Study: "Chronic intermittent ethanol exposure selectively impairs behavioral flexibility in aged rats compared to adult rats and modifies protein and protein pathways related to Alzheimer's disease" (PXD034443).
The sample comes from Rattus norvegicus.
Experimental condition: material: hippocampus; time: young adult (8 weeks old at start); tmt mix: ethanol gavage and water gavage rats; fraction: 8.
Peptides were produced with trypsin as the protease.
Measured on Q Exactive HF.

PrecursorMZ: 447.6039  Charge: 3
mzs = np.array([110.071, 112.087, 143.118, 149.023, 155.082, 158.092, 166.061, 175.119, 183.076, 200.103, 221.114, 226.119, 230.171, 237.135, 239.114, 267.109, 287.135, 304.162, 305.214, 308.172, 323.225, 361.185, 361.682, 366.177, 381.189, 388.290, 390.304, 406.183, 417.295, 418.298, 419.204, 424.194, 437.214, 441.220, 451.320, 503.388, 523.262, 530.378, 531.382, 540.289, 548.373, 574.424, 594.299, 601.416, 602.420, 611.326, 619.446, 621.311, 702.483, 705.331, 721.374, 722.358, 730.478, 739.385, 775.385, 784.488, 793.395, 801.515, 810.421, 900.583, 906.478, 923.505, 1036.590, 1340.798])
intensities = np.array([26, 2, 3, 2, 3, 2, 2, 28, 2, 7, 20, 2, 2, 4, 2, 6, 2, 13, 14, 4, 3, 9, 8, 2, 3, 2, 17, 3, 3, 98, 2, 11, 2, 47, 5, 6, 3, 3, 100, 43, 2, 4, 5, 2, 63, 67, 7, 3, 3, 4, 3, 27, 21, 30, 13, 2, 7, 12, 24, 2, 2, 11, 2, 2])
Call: (tmtpro)-LLAQAVHER
Estimated confidence: confident
PTMs: a TMTpro tag on the N-terminus | Error: +0.1 ppm | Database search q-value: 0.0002 | Measured neutral mass: 1339.790 Da | Stretches of unproven order: none
Assigned peaks:
110.07 H immonium
112.09 R-NH3 immonium
158.09 y1-NH3
175.12 y1
200.10 internal AQ
221.11 y3++
237.14 internal VH
239.11 internal HE-CO
267.11 internal HE
287.14 y2-NH3
304.16 y2
305.21 cleaved tag
308.17 internal AVH
361.68 y6-NH3++
366.18 internal VHE
390.30 a1
418.30 b1
424.19 y3-NH3
437.21 internal AVHE
441.22 y3
503.39 a2
523.26 y4-NH3
531.38 b2
540.29 y4
574.42 a3
594.30 y5-NH3
602.42 b3
611.33 y5
702.48 a4
721.37 y6-H2O
722.36 y6-NH3
730.48 b4
739.39 y6
784.49 b5-NH3
793.40 y7-NH3
801.52 b5
810.42 y7
900.58 b6
906.48 y8-NH3
923.51 y8
1340.80 parent